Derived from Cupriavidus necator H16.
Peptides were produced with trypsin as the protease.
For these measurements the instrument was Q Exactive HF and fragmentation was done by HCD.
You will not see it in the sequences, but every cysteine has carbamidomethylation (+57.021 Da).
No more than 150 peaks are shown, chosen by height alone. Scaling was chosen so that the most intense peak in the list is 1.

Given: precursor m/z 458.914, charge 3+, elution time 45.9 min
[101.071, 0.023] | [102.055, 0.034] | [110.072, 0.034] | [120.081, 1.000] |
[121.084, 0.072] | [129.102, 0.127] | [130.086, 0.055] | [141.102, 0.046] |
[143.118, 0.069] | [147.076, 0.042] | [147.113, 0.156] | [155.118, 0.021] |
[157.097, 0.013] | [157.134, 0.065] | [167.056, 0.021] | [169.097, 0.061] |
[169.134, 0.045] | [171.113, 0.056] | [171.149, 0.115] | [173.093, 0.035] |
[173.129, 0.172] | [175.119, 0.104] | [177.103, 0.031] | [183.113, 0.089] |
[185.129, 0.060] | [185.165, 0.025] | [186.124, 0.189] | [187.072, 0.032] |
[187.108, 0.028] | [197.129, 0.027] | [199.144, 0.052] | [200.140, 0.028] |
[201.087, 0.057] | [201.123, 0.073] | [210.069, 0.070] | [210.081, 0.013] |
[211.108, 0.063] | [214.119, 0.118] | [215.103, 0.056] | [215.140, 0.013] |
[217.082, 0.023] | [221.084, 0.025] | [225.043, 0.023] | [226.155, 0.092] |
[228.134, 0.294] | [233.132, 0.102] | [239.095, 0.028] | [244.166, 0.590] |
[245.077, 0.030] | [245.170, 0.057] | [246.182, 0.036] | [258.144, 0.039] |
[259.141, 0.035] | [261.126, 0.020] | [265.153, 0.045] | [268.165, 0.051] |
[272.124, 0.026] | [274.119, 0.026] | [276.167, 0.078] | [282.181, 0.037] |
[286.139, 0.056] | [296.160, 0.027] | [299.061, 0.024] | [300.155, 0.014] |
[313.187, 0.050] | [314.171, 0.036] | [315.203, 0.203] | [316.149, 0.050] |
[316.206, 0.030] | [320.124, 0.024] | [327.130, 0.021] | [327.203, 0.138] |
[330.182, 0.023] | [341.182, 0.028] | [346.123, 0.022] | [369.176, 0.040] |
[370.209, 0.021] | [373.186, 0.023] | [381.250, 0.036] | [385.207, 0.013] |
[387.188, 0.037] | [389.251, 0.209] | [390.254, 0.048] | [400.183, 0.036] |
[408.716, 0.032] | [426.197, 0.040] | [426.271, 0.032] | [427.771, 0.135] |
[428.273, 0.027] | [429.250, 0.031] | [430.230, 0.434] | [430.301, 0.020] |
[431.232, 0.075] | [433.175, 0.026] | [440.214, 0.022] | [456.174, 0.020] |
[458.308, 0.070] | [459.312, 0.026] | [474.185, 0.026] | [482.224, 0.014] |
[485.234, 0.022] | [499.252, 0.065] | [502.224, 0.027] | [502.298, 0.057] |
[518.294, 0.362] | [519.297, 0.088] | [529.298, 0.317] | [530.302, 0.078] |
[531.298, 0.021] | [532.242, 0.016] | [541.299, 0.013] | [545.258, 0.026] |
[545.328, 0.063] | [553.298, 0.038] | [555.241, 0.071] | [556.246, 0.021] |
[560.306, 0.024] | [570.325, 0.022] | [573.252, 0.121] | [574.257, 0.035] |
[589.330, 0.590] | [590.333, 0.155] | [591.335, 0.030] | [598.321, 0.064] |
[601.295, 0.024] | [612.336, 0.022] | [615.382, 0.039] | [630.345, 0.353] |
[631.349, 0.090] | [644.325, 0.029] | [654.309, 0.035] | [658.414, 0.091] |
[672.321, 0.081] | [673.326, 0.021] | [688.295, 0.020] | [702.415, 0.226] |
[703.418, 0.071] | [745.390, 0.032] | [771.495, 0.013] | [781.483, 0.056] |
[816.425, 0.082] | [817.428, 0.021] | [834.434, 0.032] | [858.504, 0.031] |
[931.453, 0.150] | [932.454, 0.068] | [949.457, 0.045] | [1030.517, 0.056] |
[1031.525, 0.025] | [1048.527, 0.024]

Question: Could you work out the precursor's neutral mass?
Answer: Take the m/z, subtract 1.00728, multiply what remains by 3, and you get 1373.720 Da.

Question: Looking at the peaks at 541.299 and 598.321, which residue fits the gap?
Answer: gap=57.022; residue=glycine (G); residue mass=57.021

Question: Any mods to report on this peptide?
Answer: No reportable modification.

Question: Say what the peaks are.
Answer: 147.113 (y1 +K) | 244.166 (y2 +P) | 315.203 (y3 +A) | 430.230 (y4 +D) | 529.298 (y5 +V) | 265.153 (y5^2) | 630.345 (y6 +T) | 834.434 (y8 +GF) | 949.457 (y9 +D) | 1048.527 (y10 +V) | 228.134 (b2 +IN) | 327.203 (b3 +V) | 426.271 (b4 +V) | 541.299 (b5 +D) | 598.321 (b6 +G) | 745.390 (b7 +F) | 129.102 (y1-H2O) | 130.086 (y1-NH3) | 226.155 (y2-H2O) | 612.336 (y6-H2O) | 816.425 (y8-H2O) | 408.716 (y8-H2O^2) | 931.453 (y9-H2O) | 1030.517 (y10-H2O) | 211.108 (b2-NH3) | 200.140 (a2) | 570.325 (a6) | 141.102 (internal-AP-CO) | 169.097 (internal-AP) | 171.149 (internal-VV-CO) | 173.129 (internal-TV-CO) | 183.113 (internal-TV-H2O) | 186.124 (internal-NV-CO) | 187.072 (internal-DA) | 187.108 (internal-VD-CO) | 199.144 (internal-VV) | 201.123 (internal-TV) | 214.119 (internal-NV) | 215.103 (internal-VD) | 272.124 (internal-VDG) | 286.139 (internal-VDA) | 313.187 (internal-NVV) | 314.171 (internal-VVD) | 316.149 (internal-TVD) | 320.124 (internal-DGF) | 387.188 (internal-TVDA) | 120.081 (imm F) | 121.084 (imm F M+1) | 245.170 (y2 M+1) | 316.206 (y3 M+1) | 431.232 (y4 M+1) | 530.302 (y5 M+1) | 631.349 (y6 M+1) | 817.428 (y8-H2O M+1) | 932.454 (y9-H2O M+1) | 1031.525 (y10-H2O M+1)

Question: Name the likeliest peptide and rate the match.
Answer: INVVDGFTVDAPK
P(correct): 99%

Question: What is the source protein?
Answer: Large ribosomal subunit protein uL4 (rplD, Q0K620), residues 123 to 135.